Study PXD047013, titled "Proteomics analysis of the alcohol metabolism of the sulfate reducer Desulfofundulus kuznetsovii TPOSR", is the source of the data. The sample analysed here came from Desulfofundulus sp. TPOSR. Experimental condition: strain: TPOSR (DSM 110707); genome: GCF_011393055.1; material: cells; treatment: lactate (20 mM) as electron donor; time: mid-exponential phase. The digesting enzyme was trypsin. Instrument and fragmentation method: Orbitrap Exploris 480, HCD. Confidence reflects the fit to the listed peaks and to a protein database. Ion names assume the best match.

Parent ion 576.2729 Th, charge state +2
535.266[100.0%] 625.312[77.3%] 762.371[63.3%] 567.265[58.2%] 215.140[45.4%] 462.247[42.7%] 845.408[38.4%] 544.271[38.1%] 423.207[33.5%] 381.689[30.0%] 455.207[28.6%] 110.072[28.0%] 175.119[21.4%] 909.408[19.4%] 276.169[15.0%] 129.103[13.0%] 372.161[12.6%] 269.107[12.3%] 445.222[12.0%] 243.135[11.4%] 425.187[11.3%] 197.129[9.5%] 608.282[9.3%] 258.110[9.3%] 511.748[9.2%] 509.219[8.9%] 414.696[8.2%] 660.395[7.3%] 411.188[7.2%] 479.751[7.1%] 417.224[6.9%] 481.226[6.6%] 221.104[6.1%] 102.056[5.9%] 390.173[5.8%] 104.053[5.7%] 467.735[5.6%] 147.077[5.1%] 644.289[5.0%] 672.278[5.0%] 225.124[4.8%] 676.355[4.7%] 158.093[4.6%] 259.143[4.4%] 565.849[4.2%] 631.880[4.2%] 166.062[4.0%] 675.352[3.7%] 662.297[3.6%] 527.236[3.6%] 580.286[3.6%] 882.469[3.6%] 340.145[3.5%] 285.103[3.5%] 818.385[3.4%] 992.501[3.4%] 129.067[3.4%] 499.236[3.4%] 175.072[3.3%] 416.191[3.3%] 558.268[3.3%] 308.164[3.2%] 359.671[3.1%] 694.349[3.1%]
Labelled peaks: 625.312 = y4 | 762.371 = y5 | 567.265 = prec-H2O 2+ | 215.140 = a2 | 462.247 = y3 | 845.408 = y6-CH4SO | 544.271 = prec-CH4SO 2+ | 423.207 = y6-CH4SO 2+ | 381.689 = y5 2+ | 455.207 = y6 2+ | 110.072 = H immonium | 175.119 = y1 | 909.408 = y6 | 276.169 = y2 | 372.161 = b3-H2O | 445.222 = y3-NH3 | 243.135 = b2 | 608.282 = y4-NH3 | 511.748 = y7 2+ | 509.219 = b4-H2O | 479.751 = y7-CH4SO 2+ | 102.056 = a1 | 390.173 = b3 | 104.053 = M immonium | 672.278 = b5-H2O | 225.124 = b2-H2O | 158.093 = y1-NH3 | 259.143 = y2-NH3 | 527.236 = b4 | 285.103 = int. M(+15.99)H | 499.236 = a4
Top hit: EIM(+15.99)HYWTR
Posterior probability: 0.99
Also possible: nothing close
Modified residues: oxidation on M3
Elemental formula: C52H74N14O14S
Bonds covered: 7 of 7
Measured neutral mass: 1150.531 Da
Stretches of unproven order: none